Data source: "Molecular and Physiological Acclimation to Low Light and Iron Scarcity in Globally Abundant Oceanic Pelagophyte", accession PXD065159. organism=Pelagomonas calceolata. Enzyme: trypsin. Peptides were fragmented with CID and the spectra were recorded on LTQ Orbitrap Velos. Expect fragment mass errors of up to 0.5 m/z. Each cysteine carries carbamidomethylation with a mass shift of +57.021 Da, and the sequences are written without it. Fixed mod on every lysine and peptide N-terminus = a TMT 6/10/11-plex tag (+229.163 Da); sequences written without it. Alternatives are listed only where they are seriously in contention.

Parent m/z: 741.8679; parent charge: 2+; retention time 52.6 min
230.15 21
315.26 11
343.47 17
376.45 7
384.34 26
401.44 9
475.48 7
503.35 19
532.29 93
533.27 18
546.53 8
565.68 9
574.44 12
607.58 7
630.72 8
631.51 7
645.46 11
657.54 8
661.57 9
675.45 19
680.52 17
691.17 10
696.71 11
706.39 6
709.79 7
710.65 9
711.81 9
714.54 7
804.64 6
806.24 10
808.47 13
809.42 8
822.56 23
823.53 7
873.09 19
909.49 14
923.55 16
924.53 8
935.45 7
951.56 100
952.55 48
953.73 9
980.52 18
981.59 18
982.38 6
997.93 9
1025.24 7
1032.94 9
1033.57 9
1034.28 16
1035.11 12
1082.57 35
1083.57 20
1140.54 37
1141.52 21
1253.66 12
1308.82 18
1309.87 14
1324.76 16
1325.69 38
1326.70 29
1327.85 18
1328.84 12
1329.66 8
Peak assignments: 532.29 y4, 808.47 y6 +FE, 909.49 y7 +T, 980.52 y8 +A, 1140.54 y9 +C, 503.35 b2 +LC, 574.44 b3 +A, 675.45 b4 +T, 822.56 b5 +F, 951.56 b6 +E, 1082.57 b7 +M, 1308.82 b9 +PE, 384.34 y3-NH3, 804.64 b5-H2O, 315.26 a1, 475.48 a2, 546.53 a3, 923.55 a6, 533.27 y4 M+1, 809.42 y6 M+1, 823.53 b5 M+1, 952.55 b6 M+1, 1083.57 b7 M+1, 1141.52 y9 M+1, 1309.87 b9 M+1
Candidates:
#1 LCATFEMPER (99%)
Mods: only the fixed ones
Molecular formula: C61[13C]4H104N15[15N]O19S2
Monoisotopic mass: 1481.7210 Da
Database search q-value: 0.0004
Protein: Eukaryotic translation initiation factor 3 subunit C (PCAL00307_LOCUS4347, A0A7S4E4E4)